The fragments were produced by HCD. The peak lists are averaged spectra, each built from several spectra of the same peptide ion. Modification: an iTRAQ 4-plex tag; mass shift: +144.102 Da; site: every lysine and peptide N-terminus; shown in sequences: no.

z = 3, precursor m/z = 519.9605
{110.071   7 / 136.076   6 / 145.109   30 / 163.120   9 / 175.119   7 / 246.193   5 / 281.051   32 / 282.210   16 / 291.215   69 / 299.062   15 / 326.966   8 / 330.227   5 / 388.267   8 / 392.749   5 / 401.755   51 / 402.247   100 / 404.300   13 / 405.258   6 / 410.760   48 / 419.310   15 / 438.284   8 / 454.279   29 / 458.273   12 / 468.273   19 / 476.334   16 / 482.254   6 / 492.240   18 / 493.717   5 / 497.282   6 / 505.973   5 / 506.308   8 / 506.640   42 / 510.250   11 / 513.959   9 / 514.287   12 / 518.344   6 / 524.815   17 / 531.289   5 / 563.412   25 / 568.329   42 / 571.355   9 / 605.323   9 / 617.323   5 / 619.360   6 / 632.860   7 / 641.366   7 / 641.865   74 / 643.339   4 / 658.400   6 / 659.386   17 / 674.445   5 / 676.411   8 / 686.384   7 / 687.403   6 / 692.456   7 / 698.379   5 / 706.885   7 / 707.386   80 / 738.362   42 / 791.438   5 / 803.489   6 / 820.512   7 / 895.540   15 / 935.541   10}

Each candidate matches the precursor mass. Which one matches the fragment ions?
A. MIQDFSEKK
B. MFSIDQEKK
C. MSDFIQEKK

B, namely MFSIDQEKK.

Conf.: 0.99
Peaks accounted for:
| m/z | ion |
|---|---|
| 145.109 | cleaved tag |
| 282.210 | y2++ |
| 291.215 | y1+ |
| 401.755 | y4-H2O++ |
| 402.247 | y4-NH3++ |
| 410.760 | y4++ |
| 468.273 | y5++ |
| 482.254 | a3+ |
| 492.240 | b3-H2O+ |
| 510.250 | b3+ |
| 513.959 | precursor-H2O+++ |
| 514.287 | precursor-NH3+++ |
| 524.815 | y6++ |
| 563.412 | y2+ |
| 568.329 | y7++ |
| 605.323 | b4-H2O+ |
| 632.860 | y8-H2O++ |
| 641.865 | y8++ |
| 674.445 | y3-H2O+ |
| 692.456 | y3+ |
| 738.362 | b5+ |
| 803.489 | y4-NH3+ |
| 820.512 | y4+ |
| 935.541 | y5+ |